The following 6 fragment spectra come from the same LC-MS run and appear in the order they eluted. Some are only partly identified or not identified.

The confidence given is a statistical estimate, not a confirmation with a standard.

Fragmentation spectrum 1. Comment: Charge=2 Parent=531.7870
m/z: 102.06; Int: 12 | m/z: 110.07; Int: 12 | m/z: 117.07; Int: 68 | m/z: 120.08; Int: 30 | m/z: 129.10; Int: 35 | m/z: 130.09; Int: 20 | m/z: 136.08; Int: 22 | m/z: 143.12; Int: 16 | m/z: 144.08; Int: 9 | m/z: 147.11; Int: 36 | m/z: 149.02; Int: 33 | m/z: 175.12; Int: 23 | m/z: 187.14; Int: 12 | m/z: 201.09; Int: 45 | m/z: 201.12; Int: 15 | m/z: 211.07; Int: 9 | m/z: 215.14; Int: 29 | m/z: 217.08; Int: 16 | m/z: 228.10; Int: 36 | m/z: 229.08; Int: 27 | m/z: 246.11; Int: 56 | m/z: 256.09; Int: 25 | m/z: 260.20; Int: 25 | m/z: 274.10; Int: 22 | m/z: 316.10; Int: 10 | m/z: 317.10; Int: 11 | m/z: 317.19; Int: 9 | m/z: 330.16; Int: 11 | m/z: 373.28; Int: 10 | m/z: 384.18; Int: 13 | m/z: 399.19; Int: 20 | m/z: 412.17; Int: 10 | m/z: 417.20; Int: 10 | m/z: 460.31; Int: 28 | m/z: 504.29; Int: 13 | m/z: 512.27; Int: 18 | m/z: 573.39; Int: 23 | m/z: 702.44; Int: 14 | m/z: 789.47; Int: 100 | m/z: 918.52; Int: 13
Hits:
1) [Carbamidomethyl]-SESEISLLK - 75%
2) SE[Carbamidomethyl]SEISLLK - 10%
The fragments leave the site open.
Taxon: Dictyostelium discoideum
Measured neutral mass: 1061.559 Da
What each peak is, assuming the first: [(102.06, "imm. E"), (117.07, "a1"), (129.10, "y1-18"), (130.09, "y1-17"), (147.11, "y1"), (201.12, "int. IS"), (217.08, "int. ES"), (246.11, "a2"), (256.09, "b2-18"), (260.20, "y2"), (274.10, "b2"), (330.16, "int. SEI"), (373.28, "y3"), (417.20, "int. SEIS"), (460.31, "y4"), (573.39, "y5"), (702.44, "y6"), (789.47, "y7"), (918.52, "y8")]

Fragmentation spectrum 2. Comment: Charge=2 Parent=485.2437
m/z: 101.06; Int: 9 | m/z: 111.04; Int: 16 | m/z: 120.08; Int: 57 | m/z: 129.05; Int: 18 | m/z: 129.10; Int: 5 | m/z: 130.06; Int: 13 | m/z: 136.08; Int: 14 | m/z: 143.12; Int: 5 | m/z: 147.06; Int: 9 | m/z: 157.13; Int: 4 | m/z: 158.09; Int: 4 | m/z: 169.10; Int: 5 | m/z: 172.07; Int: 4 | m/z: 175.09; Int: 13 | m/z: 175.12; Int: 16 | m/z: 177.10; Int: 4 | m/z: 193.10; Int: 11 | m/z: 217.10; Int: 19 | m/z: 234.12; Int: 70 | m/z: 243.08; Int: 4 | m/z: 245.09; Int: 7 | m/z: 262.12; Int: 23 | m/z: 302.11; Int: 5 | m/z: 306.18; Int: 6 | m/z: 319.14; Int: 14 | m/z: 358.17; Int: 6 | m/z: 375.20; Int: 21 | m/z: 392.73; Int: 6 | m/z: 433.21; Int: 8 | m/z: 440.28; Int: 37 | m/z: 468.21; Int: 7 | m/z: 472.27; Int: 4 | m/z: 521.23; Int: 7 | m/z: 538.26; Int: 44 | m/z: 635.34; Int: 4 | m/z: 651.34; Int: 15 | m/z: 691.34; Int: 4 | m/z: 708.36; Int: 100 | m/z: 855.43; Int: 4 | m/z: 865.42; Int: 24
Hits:
1) NFGLYGE[Methyl]R - 90%
PTMs: methylation on E7
Molecular formula: C44H64N12O13
Monoisotopic mass: 968.4716 Da
Bond coverage: 6 of 7
Measured neutral mass: 968.473 Da
What each peak is: [(120.08, "imm. F"), (136.08, "imm. Y"), (158.09, "y1-17"), (175.12, "y1"), (234.12, "a2"), (245.09, "b2-17"), (262.12, "b2"), (302.11, "b3-17"), (319.14, "b3"), (358.17, "y3-17"), (375.20, "y3"), (521.23, "y4-17"), (538.26, "y4"), (651.34, "y5"), (691.34, "y6-17"), (708.36, "y6"), (855.43, "y7")]

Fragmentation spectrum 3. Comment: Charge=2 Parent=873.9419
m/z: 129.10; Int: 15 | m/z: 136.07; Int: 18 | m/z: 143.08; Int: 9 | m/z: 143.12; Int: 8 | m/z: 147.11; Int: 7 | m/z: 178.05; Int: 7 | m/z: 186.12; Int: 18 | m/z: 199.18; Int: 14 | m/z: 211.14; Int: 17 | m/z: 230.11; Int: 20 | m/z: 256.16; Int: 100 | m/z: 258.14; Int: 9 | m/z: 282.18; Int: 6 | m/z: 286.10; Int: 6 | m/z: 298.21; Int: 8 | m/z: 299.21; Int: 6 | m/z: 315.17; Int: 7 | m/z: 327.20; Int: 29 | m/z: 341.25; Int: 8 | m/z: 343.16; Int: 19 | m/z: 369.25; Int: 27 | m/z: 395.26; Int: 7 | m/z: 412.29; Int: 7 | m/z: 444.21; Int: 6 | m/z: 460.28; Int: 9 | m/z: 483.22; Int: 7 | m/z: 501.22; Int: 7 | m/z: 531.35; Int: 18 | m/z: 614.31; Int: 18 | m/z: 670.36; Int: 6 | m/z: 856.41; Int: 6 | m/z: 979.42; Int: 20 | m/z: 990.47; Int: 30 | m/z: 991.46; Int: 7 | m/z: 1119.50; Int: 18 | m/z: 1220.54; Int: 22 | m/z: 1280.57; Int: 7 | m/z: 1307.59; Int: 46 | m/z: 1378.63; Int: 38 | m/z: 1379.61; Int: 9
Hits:
1) AALLASTEGE[Methyl]NSEAIEK - 45%
2) AALLASTEGENSE[Methyl]AIEK - 45%
The fragments leave the site open.
Taxon: Dictyostelium discoideum
Measured neutral mass: 1745.869 Da
What each peak is, assuming the first: [(129.10, "y1-18"), (143.08, "b2"), (147.11, "y1"), (256.16, "b3"), (258.14, "y2-18"), (298.21, "int. ALL"), (341.25, "a4"), (369.25, "b4"), (460.28, "y4"), (990.47, "y9"), (1119.50, "y10"), (1307.59, "y12"), (1378.63, "y13")]

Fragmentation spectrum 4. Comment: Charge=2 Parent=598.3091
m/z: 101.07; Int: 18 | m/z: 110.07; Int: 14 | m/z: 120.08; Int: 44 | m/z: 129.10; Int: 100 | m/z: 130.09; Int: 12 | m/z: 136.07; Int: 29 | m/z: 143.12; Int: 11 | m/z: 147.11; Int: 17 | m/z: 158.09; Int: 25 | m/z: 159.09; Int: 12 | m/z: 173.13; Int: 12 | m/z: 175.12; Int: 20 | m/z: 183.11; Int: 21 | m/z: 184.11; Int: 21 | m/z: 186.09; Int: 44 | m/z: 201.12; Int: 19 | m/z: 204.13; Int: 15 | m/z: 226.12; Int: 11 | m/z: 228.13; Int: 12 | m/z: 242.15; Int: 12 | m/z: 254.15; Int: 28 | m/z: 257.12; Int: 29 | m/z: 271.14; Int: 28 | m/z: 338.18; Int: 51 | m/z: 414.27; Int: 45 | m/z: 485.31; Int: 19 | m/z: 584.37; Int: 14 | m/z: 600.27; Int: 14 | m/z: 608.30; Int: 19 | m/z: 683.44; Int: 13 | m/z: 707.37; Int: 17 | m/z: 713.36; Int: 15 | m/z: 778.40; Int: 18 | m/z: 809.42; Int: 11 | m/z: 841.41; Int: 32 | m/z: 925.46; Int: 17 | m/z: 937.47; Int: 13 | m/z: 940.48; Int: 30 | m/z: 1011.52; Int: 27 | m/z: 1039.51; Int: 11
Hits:
1) [Carbamidomethyl]-VNFAVANFEK - 85%
PTMs: carbamidomethylation on the N-terminus
Molecular formula: C55H82N14O16
Monoisotopic mass: 1194.6033 Da
Bond coverage: 6 of 9
Taxon: Dictyostelium discoideum
Measured neutral mass: 1194.604 Da
What each peak is: [(120.08, "imm. F"), (129.10, "a1"), (130.09, "y1-17"), (147.11, "y1"), (242.15, "int. AVA"), (271.14, "b2"), (608.30, "y5"), (707.37, "y6"), (778.40, "y7"), (925.46, "y8"), (1039.51, "y9")]

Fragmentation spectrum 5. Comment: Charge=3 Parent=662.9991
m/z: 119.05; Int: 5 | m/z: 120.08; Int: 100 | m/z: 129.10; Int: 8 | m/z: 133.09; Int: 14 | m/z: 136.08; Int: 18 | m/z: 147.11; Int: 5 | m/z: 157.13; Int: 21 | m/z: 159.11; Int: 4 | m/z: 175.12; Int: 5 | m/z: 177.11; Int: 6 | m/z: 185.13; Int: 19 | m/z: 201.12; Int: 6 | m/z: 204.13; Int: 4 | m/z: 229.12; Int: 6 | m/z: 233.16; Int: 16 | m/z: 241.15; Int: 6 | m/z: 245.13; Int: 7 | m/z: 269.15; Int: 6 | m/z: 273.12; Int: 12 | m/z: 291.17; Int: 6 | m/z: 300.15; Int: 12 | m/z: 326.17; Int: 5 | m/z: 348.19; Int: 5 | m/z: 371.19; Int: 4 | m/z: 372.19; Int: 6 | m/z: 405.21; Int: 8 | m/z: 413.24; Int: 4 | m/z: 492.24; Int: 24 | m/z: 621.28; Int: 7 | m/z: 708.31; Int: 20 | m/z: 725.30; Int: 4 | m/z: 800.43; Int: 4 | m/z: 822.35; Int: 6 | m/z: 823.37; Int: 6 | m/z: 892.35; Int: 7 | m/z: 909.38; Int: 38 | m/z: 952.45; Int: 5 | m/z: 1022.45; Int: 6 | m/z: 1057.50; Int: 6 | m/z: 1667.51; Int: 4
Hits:
1) LALDAFSVFISNSESGGSGK via the M+1 peak - 99%
PTMs: none
Molecular formula: C87H136N22O31
Monoisotopic mass: 1984.9742 Da
Bond coverage: 13 of 19
Taxon: Dictyostelium discoideum
Measured neutral mass: 1985.975 Da (M+1 peak)
What each peak is: [(120.08, "imm. F"), (129.10, "y1-18"), (147.11, "y1"), (157.13, "a2"), (185.13, "b2"), (201.12, "int. IS"), (204.13, "y2"), (229.12, "int. LD"), (291.17, "y3"), (300.15, "int. ALD"), (348.19, "y4"), (405.21, "y5"), (413.24, "b4"), (492.24, "y6"), (621.28, "y7"), (708.31, "y8"), (822.35, "y9"), (892.35, "y10-17"), (909.38, "y10"), (1022.45, "y11")]

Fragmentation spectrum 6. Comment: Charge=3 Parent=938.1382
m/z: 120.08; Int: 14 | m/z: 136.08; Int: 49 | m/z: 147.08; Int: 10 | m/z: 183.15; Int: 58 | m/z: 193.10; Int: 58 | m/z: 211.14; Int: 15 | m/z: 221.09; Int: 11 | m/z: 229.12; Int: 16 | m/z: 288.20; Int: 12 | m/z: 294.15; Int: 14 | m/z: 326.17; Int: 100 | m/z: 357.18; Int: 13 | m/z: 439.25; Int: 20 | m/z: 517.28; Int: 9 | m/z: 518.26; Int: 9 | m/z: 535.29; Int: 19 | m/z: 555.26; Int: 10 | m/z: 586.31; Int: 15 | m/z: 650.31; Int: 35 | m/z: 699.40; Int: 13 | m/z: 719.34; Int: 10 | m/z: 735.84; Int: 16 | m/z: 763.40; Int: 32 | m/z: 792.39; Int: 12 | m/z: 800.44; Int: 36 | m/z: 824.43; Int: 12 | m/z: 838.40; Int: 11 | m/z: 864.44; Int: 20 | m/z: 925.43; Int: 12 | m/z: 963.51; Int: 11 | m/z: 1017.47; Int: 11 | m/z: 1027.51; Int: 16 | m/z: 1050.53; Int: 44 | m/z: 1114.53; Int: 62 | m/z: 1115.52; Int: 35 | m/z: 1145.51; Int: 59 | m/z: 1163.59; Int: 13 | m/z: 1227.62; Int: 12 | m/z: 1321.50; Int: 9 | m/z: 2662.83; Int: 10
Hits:
1) GYSN[Deamidated]GSLHSIQPIDLLSYTLDQLM[Oxidation]K via the M+2 peak - 90%
PTMs: deamidation on N4 and oxidation on M24
Molecular formula: C124H196N30O42S
Monoisotopic mass: 2809.3844 Da
Bond coverage: 12 of 24
Taxon: Dictyostelium discoideum
Measured neutral mass: 2811.393 Da (M+2 peak)
What each peak is: [(136.08, "imm. Y"), (183.15, "int. PI-28"), (193.10, "a2"), (211.14, "int. PI"), (221.09, "b2"), (229.12, "int. ID"), (294.15, "y2"), (326.17, "int. PID"), (357.18, "int. LDQ"), (439.25, "int. PIDL"), (517.28, "y4-18"), (518.26, "y4-17"), (535.29, "y4"), (586.31, "y5-64"), (650.31, "y5"), (699.40, "y6-64"), (735.84, "b14(2+)"), (763.40, "y6"), (792.39, "b15(2+)"), (800.44, "y7-64"), (824.43, "y14-18(2+)"), (864.44, "y7"), (963.51, "y8-64"), (1017.47, "b10"), (1027.51, "y8"), (1114.53, "y9"), (1145.51, "b11"), (1227.62, "y10")]

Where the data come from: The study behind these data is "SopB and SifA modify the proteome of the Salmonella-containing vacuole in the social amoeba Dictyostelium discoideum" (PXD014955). The study's record names Dictyostelium discoideum and Salmonella enterica subsp. enterica serovar Typhimurium str. 14028S. Sample conditions: fraction: gel slice 6. Digestion: trypsin. Instrument and fragmentation method: Q Exactive, HCD.